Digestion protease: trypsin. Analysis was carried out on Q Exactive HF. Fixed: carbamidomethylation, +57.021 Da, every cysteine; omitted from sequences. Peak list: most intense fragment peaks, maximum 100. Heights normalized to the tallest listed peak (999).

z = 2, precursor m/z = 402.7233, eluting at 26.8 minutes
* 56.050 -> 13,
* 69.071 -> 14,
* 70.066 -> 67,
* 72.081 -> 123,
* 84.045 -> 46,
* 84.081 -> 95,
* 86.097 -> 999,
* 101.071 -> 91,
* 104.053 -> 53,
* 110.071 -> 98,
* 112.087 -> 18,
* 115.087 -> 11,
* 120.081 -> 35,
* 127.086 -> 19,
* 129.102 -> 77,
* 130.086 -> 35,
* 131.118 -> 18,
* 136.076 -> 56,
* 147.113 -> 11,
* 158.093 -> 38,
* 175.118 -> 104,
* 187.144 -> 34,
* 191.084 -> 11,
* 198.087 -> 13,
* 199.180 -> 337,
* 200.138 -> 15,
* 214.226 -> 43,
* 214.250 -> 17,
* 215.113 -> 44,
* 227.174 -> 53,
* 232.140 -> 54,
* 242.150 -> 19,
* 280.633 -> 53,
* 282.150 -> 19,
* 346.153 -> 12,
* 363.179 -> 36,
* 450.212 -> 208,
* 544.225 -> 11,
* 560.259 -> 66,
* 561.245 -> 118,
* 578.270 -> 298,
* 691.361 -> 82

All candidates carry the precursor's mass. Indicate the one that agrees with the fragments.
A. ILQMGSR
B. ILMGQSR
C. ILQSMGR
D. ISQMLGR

Select C (ILQSMGR). Ion matches (b and y): 5 for A, 4 for B, 7 for C and 3 for D.

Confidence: 0.99
Peaks accounted for:
175.118	y1
232.140	y2
363.179	y3
450.212	y4
578.270	y5
691.361	y6
227.174	b2
158.093	y1-NH3
215.113	y2-NH3
346.153	y3-NH3
560.259	y5-H2O
561.245	y5-NH3
280.633	y5-H2O++
199.180	a2
242.150	LQ internal
84.045	Imm-Q-NH3
86.097	Imm-L/I
101.071	Imm-Q
104.053	Imm-M
112.087	Imm-R-NH3